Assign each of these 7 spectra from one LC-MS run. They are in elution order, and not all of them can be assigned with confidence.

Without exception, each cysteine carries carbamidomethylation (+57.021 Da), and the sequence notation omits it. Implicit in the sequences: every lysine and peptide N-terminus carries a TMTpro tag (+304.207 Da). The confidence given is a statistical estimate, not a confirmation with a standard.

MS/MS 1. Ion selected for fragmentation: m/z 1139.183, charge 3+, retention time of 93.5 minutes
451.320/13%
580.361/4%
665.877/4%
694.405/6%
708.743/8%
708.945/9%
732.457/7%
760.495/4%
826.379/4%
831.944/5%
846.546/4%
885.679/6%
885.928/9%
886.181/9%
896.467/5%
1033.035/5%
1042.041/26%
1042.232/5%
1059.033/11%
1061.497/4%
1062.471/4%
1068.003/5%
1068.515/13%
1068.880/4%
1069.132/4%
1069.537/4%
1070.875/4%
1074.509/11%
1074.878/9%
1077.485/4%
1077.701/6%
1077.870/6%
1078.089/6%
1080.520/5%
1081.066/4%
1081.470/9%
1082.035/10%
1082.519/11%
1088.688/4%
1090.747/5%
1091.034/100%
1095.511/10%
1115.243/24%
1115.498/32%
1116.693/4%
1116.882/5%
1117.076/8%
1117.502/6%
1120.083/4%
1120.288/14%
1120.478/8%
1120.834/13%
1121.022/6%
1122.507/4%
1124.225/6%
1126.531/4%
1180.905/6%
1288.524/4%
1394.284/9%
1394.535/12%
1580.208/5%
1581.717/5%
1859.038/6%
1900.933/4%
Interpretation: SLINIHSNFTTEES[Phospho]CDDMNENEK
Chance of being right: 55%
Alternatives: SLINIHSNFTT[Phospho]EESCDDMNENEK, probability 20%; SLINIHSNFT[Phospho]TEESCDDMNENEK, probability 15%
Too few site-determining ions to place the modification firmly.
Assigned peaks under the best match:
451.320/13% y1+
580.361/4% y2+
665.877/4% b9++
694.405/6% y3+
708.743/8% ?
708.945/9% ?
732.457/7% b4+
760.495/4% ?
826.379/4% ?
831.944/5% ?
846.546/4% ?
885.679/6% ?
885.928/9% ?
886.181/9% ?
896.467/5% ?
1033.035/5% ?
1042.041/26% ?
1042.232/5% ?
1059.033/11% ?
1061.497/4% ?
1062.471/4% ?
1068.003/5% b16-H3PO4++
1068.515/13% b16-H3PO4++ isotope
1068.880/4% ?
1069.132/4% ?
1069.537/4% ?
1070.875/4% ?
1074.509/11% ?
1074.878/9% ?
1077.485/4% ?
1077.701/6% ?
1077.870/6% ?
1078.089/6% ?
1080.520/5% ?
1081.066/4% ?
1081.470/9% ?
1082.035/10% ?
1082.519/11% ?
1088.688/4% ?
1090.747/5% ?
1091.034/100% ?
1095.511/10% ?
1115.243/24% ?
1115.498/32% ?
1116.693/4% ?
1116.882/5% ?
1117.076/8% ?
1117.502/6% ?
1120.083/4% ?
1120.288/14% ?
1120.478/8% ?
1120.834/13% ?
1121.022/6% ?
1122.507/4% ?
1124.225/6% ?
1126.531/4% ?
1180.905/6% ?
1288.524/4% b19-NH3++
1394.284/9% ?
1394.535/12% ?
1580.208/5% ?
1581.717/5% ?
1859.038/6% ?
1900.933/4% ?

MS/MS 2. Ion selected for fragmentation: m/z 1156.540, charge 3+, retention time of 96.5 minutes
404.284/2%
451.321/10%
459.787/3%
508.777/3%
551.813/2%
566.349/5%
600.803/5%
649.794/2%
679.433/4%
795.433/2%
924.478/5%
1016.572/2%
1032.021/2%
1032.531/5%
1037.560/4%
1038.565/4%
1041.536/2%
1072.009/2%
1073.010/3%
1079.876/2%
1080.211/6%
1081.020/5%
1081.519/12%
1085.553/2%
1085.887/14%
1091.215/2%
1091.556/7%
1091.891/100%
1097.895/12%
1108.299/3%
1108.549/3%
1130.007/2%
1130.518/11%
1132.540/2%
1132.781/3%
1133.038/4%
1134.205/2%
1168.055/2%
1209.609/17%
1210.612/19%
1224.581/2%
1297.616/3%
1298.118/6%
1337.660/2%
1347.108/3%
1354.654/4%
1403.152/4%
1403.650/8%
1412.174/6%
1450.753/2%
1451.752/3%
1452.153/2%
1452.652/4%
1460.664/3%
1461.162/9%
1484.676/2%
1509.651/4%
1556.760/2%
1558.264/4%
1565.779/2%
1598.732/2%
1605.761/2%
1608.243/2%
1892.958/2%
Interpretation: VNNYEIGDGAINNNVYDS[Phospho]DRT[Phospho]IDK
Chance of being right: 95%
Formula: C129[13C]14H227N35[15N]4O56P2
Theoretical neutral mass: 3466.5940 Da
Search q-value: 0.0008
Assigned peaks:
404.284/2% b1+
451.321/10% y1+
459.787/3% y5-H3PO4++
508.777/3% y5++
551.813/2% ?
566.349/5% y2+
600.803/5% y7-H3PO4++
649.794/2% y7++
679.433/4% y3+
795.433/2% b4+
924.478/5% b5+
1016.572/2% ?
1032.021/2% ?
1032.531/5% ?
1037.560/4% b6+
1038.565/4% b6+ isotope
1041.536/2% ?
1072.009/2% ?
1073.010/3% ?
1079.876/2% ?
1080.211/6% ?
1081.020/5% y16-H3PO4++
1081.519/12% y16-H3PO4++ isotope
1085.553/2% ?
1085.887/14% ?
1091.215/2% ?
1091.556/7% ?
1091.891/100% ?
1097.895/12% ?
1108.299/3% ?
1108.549/3% ?
1130.007/2% y16++
1130.518/11% ?
1132.540/2% ?
1132.781/3% ?
1133.038/4% ?
1134.205/2% ?
1168.055/2% ?
1209.609/17% b8+
1210.612/19% b8+ isotope
1224.581/2% ?
1297.616/3% ?
1298.118/6% ?
1337.660/2% b10+
1347.108/3% ?
1354.654/4% ?
1403.152/4% ?
1403.650/8% ?
1412.174/6% ?
1450.753/2% b11+
1451.752/3% b11+ isotope
1452.153/2% ?
1452.652/4% ?
1460.664/3% ?
1461.162/9% ?
1484.676/2% ?
1509.651/4% ?
1556.760/2% ?
1558.264/4% ?
1565.779/2% ?
1598.732/2% ?
1605.761/2% ?
1608.243/2% ?
1892.958/2% ?

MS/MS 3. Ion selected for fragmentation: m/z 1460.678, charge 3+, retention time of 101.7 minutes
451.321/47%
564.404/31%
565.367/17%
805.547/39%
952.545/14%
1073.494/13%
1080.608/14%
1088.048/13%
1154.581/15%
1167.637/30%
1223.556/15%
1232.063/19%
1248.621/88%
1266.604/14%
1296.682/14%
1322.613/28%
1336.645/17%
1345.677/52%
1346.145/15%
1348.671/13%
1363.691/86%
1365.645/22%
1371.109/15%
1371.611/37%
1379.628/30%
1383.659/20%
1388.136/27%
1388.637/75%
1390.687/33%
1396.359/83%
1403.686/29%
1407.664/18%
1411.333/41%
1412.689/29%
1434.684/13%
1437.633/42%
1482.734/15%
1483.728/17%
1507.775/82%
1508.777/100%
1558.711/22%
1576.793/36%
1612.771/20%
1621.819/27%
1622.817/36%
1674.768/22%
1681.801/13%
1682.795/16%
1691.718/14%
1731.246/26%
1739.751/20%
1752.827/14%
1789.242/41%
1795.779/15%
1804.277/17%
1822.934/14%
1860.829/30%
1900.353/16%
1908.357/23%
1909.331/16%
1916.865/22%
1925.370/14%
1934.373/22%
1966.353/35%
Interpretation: IFSEEENTEVESAENNHTNS[Phospho]LNPNESCDQIIK
Chance of being right: 40%
Alternatives: IFSEEENTEVES[Phospho]AENNHTNSLNPNESCDQIIK, probability 30%; IFSEEENTEVESAENNHT[Phospho]NSLNPNESCDQIIK, probability 20%
Too few site-determining ions to place the modification firmly.
Assigned peaks under the best match:
451.321/47% y1+
564.404/31% y2+
565.367/17% b2+
805.547/39% y4+
952.545/14% ?
1073.494/13% ?
1080.608/14% y6+
1088.048/13% ?
1154.581/15% ?
1167.637/30% y7+
1223.556/15% ?
1232.063/19% ?
1248.621/88% ?
1266.604/14% ?
1296.682/14% y8+
1322.613/28% ?
1336.645/17% ?
1345.677/52% ?
1346.145/15% ?
1348.671/13% ?
1363.691/86% ?
1365.645/22% b9-H2O+
1371.109/15% b21-H2O++
1371.611/37% b21-H2O++ isotope
1379.628/30% ?
1383.659/20% b9+
1388.136/27% b22-H3PO4++
1388.637/75% b22-H3PO4++ isotope
1390.687/33% ?
1396.359/83% ?
1403.686/29% ?
1407.664/18% ?
1411.333/41% ?
1412.689/29% ?
1434.684/13% ?
1437.633/42% ?
1482.734/15% b10+
1483.728/17% b10+ isotope
1507.775/82% y10+
1508.777/100% y10+ isotope
1558.711/22% ?
1576.793/36% ?
1612.771/20% ?
1621.819/27% y11+
1622.817/36% y11+ isotope
1674.768/22% ?
1681.801/13% ?
1682.795/16% ?
1691.718/14% ?
1731.246/26% ?
1739.751/20% ?
1752.827/14% b13-NH3+
1789.242/41% ?
1795.779/15% ?
1804.277/17% ?
1822.934/14% ?
1860.829/30% ?
1900.353/16% ?
1908.357/23% ?
1909.331/16% ?
1916.865/22% ?
1925.370/14% ?
1934.373/22% ?
1966.353/35% ?

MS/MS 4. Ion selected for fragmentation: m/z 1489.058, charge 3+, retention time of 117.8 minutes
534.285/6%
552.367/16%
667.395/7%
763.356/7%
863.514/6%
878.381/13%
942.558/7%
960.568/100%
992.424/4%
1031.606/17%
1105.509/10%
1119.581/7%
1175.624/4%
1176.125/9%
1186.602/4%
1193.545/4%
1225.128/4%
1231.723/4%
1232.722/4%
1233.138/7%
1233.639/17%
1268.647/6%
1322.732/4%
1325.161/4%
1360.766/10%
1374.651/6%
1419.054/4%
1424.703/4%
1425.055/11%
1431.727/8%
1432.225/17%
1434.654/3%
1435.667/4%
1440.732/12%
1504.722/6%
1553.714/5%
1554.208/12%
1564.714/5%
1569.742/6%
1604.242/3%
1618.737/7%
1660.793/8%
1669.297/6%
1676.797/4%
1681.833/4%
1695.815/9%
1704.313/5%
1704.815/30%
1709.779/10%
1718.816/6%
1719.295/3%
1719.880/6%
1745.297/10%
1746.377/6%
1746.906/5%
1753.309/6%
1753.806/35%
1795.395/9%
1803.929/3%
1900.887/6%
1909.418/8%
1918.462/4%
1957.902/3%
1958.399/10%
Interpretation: NDNDDNISLEELQKIDS[Phospho]DENDESLAPPVDTK
Chance of being right: 98%
Formula: C166[13C]21H302N41[15N]6O75P
Theoretical neutral mass: 4464.1527 Da
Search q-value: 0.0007
Assigned peaks:
534.285/6% b2+
552.367/16% y2+
667.395/7% y3+
763.356/7% b4+
863.514/6% y5+
878.381/13% b5+
942.558/7% y6-H2O+
960.568/100% y6+
992.424/4% b6+
1031.606/17% y7+
1105.509/10% b7+
1119.581/7% ?
1175.624/4% b15++
1176.125/9% b15++ isotope
1186.602/4% ?
1193.545/4% ?
1225.128/4% ?
1231.723/4% y9+
1232.722/4% y9+ isotope
1233.138/7% b16++
1233.639/17% b16++ isotope
1268.647/6% ?
1322.732/4% ?
1325.161/4% b18-H3PO4++
1360.766/10% y10+
1374.651/6% ?
1419.054/4% ?
1424.703/4% ?
1425.055/11% ?
1431.727/8% ?
1432.225/17% ?
1434.654/3% ?
1435.667/4% ?
1440.732/12% ?
1504.722/6% ?
1553.714/5% ?
1554.208/12% ?
1564.714/5% ?
1569.742/6% ?
1604.242/3% ?
1618.737/7% ?
1660.793/8% ?
1669.297/6% ?
1676.797/4% b12+
1681.833/4% ?
1695.815/9% ?
1704.313/5% b25-H3PO4++
1704.815/30% ?
1709.779/10% ?
1718.816/6% ?
1719.295/3% ?
1719.880/6% ?
1745.297/10% ?
1746.377/6% ?
1746.906/5% ?
1753.309/6% b25++
1753.806/35% ?
1795.395/9% ?
1803.929/3% ?
1900.887/6% ?
1909.418/8% y28++
1918.462/4% ?
1957.902/3% ?
1958.399/10% ?

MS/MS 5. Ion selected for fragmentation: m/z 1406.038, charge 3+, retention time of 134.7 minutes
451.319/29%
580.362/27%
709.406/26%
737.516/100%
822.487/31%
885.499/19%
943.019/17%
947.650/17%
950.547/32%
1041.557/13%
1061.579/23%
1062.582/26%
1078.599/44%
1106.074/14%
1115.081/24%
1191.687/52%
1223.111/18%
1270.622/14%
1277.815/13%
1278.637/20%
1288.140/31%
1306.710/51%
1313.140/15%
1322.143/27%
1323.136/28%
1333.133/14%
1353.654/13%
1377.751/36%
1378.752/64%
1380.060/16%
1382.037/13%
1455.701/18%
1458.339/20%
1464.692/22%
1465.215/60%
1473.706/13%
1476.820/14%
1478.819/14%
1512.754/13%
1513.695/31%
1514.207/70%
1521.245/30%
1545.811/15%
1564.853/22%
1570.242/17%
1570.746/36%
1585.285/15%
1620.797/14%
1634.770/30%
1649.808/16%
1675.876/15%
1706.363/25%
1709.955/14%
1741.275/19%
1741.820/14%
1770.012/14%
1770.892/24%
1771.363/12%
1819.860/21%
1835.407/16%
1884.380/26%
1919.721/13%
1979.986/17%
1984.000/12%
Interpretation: KPLSIEESFENSEESEES[Phospho]VADIQQLEEK
Chance of being right: 25%
Alternatives: KPLSIEESFENS[Phospho]EESEESVADIQQLEEK, probability 20%; KPLSIEESFENSEES[Phospho]EESVADIQQLEEK, probability 15%; KPLSIEES[Phospho]FENSEESEESVADIQQLEEK, probability 15%
Too few site-determining ions to place the modification firmly.
Assigned peaks under the best match:
451.319/29% y1+
580.362/27% y2+
709.406/26% y3+
737.516/100% b1+
822.487/31% y4+
885.499/19% ?
943.019/17% ?
947.650/17% b3+
950.547/32% y5+
1041.557/13% ?
1061.579/23% y6-NH3+
1062.582/26% y6-NH3+ isotope
1078.599/44% y6+
1106.074/14% b14-NH3++
1115.081/24% ?
1191.687/52% y7+
1223.111/18% ?
1270.622/14% ?
1277.815/13% ?
1278.637/20% ?
1288.140/31% ?
1306.710/51% y8+
1313.140/15% ?
1322.143/27% ?
1323.136/28% ?
1333.133/14% ?
1353.654/13% ?
1377.751/36% y9+
1378.752/64% ?
1380.060/16% ?
1382.037/13% ?
1455.701/18% b20++
1458.339/20% ?
1464.692/22% ?
1465.215/60% ?
1473.706/13% ?
1476.820/14% y10+
1478.819/14% ?
1512.754/13% ?
1513.695/31% ?
1514.207/70% ?
1521.245/30% ?
1545.811/15% ?
1564.853/22% ?
1570.242/17% ?
1570.746/36% ?
1585.285/15% ?
1620.797/14% ?
1634.770/30% ?
1649.808/16% ?
1675.876/15% ?
1706.363/25% ?
1709.955/14% ?
1741.275/19% ?
1741.820/14% ?
1770.012/14% ?
1770.892/24% ?
1771.363/12% ?
1819.860/21% ?
1835.407/16% ?
1884.380/26% ?
1919.721/13% ?
1979.986/17% ?
1984.000/12% ?

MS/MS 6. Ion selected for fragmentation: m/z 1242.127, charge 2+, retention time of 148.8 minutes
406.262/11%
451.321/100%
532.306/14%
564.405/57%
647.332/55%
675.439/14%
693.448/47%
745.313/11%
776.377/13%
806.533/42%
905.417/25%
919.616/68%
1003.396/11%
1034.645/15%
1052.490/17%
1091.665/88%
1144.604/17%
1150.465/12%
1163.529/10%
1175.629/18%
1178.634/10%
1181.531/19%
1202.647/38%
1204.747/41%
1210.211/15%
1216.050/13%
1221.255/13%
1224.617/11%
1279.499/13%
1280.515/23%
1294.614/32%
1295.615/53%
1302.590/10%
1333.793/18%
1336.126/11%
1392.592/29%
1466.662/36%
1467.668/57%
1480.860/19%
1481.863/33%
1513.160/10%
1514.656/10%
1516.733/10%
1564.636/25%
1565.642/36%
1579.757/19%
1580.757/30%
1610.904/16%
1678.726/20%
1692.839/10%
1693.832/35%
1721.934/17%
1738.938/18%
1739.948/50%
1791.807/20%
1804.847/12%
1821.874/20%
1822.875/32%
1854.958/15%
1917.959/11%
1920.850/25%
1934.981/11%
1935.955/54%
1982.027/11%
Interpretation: TGS[Phospho]DEEFEIGDILEIK
Chance of being right: 90%
Alternatives: T[Phospho]GSDEEFEIGDILEIK, probability 10%
Too few site-determining ions to place the modification firmly.
Formula: C94[13C]14H174N19[15N]4O40P
Theoretical neutral mass: 2482.2377 Da
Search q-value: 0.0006
Assigned peaks under the best match:
406.262/11% b1+
451.321/100% y1+
532.306/14% b3-H3PO4+
564.405/57% y2+
647.332/55% b4-H3PO4+
675.439/14% y3-H2O+
693.448/47% y3+
745.313/11% b4+
776.377/13% b5-H3PO4+
806.533/42% y4+
905.417/25% b6-H3PO4+
919.616/68% y5+
1003.396/11% b6+
1034.645/15% y6+
1052.490/17% b7-H3PO4+
1091.665/88% y7+
1144.604/17% ?
1150.465/12% b7+
1163.529/10% ?
1175.629/18% ?
1178.634/10% ?
1181.531/19% b8-H3PO4+
1202.647/38% ?
1204.747/41% y8+
1210.211/15% ?
1216.050/13% ?
1221.255/13% ?
1224.617/11% ?
1279.499/13% b8+
1280.515/23% ?
1294.614/32% b9-H3PO4+
1295.615/53% ?
1302.590/10% ?
1333.793/18% y9+
1336.126/11% ?
1392.592/29% b9+
1466.662/36% b11-H3PO4+
1467.668/57% b11-H3PO4+ isotope
1480.860/19% y10+
1481.863/33% y10+ isotope
1513.160/10% ?
1514.656/10% ?
1516.733/10% ?
1564.636/25% b11+
1565.642/36% b11+ isotope
1579.757/19% b12-H3PO4+
1580.757/30% b12-H3PO4+ isotope
1610.904/16% ?
1678.726/20% ?
1692.839/10% b13-H3PO4+
1693.832/35% ?
1721.934/17% y12-NH3+
1738.938/18% y12+
1739.948/50% ?
1791.807/20% ?
1804.847/12% ?
1821.874/20% b14-H3PO4+
1822.875/32% b14-H3PO4+ isotope
1854.958/15% ?
1917.959/11% ?
1920.850/25% ?
1934.981/11% ?
1935.955/54% ?
1982.027/11% ?

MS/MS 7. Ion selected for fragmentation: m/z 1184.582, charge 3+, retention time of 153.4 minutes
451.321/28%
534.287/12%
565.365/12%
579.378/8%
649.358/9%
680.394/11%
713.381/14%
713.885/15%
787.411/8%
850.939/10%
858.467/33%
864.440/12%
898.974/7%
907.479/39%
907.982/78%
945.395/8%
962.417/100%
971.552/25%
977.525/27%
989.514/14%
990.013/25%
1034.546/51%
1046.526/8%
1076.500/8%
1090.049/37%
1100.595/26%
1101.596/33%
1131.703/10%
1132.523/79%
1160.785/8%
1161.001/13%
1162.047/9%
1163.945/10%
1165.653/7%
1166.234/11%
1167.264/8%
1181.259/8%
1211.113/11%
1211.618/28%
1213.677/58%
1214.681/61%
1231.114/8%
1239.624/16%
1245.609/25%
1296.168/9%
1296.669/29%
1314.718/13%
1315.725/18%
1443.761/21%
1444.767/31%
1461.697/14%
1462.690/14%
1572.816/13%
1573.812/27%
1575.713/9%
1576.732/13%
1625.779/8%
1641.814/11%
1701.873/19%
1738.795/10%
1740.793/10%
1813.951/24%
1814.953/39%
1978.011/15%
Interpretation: DNPNILEITEEQIYNSELGIS[Phospho]DDNK
Chance of being right: 99%
Formula: C137[13C]14H242N33[15N]4O58P
Theoretical neutral mass: 3550.7213 Da
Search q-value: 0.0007
Assigned peaks:
451.321/28% y1+
534.287/12% b2+
565.365/12% y2+
579.378/8% ?
649.358/9% ?
680.394/11% y3+
713.381/14% ?
713.885/15% ?
787.411/8% ?
850.939/10% ?
858.467/33% b5+
864.440/12% y5-H3PO4+
898.974/7% ?
907.479/39% ?
907.982/78% ?
945.395/8% y5-NH3+
962.417/100% y5+
971.552/25% b6+
977.525/27% y6-H3PO4+
989.514/14% ?
990.013/25% ?
1034.546/51% y7-H3PO4+
1046.526/8% ?
1076.500/8% ?
1090.049/37% ?
1100.595/26% b7+
1101.596/33% b7+ isotope
1131.703/10% ?
1132.523/79% y7+
1160.785/8% ?
1161.001/13% ?
1162.047/9% ?
1163.945/10% ?
1165.653/7% ?
1166.234/11% ?
1167.264/8% ?
1181.259/8% ?
1211.113/11% ?
1211.618/28% ?
1213.677/58% b8+
1214.681/61% b8+ isotope
1231.114/8% ?
1239.624/16% ?
1245.609/25% y8+
1296.168/9% ?
1296.669/29% ?
1314.718/13% b9+
1315.725/18% b9+ isotope
1443.761/21% b10+
1444.767/31% b10+ isotope
1461.697/14% y10+
1462.690/14% y10+ isotope
1572.816/13% b11+
1573.812/27% ?
1575.713/9% y11+
1576.732/13% ?
1625.779/8% ?
1641.814/11% ?
1701.873/19% ?
1738.795/10% y12+
1740.793/10% ?
1813.951/24% b13+
1814.953/39% b13+ isotope
1978.011/15% ?

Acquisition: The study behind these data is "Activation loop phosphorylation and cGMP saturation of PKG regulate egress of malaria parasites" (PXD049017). Material from Plasmodium falciparum 3D7 was analysed. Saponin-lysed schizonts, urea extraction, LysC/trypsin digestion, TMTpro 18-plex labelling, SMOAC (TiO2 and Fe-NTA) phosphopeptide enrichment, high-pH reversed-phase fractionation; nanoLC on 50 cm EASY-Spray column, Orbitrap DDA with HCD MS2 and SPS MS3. Experimental condition: strain: 3D7; material: schizonts; treatment: compound 2 for 2 h then washout for 15 min; extract: phosphopeptides (SMOAC TiO2 and Fe-NTA), high pH reversed-phase fraction; tmt mix: PKG-GFP control, pkg T695A and pkg T695E lines (rapamycin treated), 3 biological x 2 technical replicates; fraction: 4. Digestion of the proteins employed trypsin. MS2 spectra: CID, acquired on Orbitrap Eclipse.